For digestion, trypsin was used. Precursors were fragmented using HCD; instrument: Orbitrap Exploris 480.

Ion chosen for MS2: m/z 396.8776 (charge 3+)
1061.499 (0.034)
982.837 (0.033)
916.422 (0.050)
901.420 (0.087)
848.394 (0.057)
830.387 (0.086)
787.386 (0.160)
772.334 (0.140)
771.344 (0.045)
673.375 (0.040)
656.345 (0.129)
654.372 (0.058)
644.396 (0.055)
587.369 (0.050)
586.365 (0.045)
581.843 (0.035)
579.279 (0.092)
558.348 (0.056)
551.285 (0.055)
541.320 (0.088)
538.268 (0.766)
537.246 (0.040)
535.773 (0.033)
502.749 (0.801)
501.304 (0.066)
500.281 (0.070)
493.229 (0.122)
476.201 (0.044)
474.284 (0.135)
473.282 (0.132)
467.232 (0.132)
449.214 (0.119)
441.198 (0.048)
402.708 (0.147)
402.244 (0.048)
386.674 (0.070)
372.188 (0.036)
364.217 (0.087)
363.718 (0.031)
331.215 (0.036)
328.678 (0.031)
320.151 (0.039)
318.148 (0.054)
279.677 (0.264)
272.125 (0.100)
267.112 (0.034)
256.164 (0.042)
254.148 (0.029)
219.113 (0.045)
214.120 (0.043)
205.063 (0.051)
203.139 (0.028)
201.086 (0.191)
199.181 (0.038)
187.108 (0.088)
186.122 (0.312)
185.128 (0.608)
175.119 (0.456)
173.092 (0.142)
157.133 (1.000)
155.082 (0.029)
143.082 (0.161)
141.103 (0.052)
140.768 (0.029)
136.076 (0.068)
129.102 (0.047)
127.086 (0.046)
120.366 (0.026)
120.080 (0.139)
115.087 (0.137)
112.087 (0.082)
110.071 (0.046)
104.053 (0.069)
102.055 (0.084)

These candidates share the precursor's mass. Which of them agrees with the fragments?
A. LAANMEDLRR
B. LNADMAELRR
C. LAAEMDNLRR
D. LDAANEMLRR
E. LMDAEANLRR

C = LAAEMDNLRR. Matching b and y ions: 7 for A, 4 for B, 11 for C, 3 for D and 5 for E.

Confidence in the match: very strong
Fragment assignments:
- immonium E, 102.055
- immonium M, 104.053
- immonium R-NH3, 112.087
- internal-AA-CO, 115.087
- internal-AA, 143.082
- a2, 157.133
- internal-AE-CO, 173.092
- y1, 175.119
- b2, 185.128
- internal-AE, 201.086
- b3, 256.164
- internal-AAE, 272.125
- y4++, 279.677
- y5-NH3++, 328.678
- y2, 331.215
- y6++, 402.708
- y7++, 467.232
- y8++, 502.749
- y9++, 538.268
- y4-NH3, 541.320
- y4, 558.348
- y5-NH3, 656.345
- y5, 673.375
- y6-NH3, 787.386
- y7-NH3, 916.422
Probably co-isolated: M(ox)GLALNR (2+, m/z 395.72): b2 205.063, b3 318.148, y3 402.244, y4 473.282, y5 586.365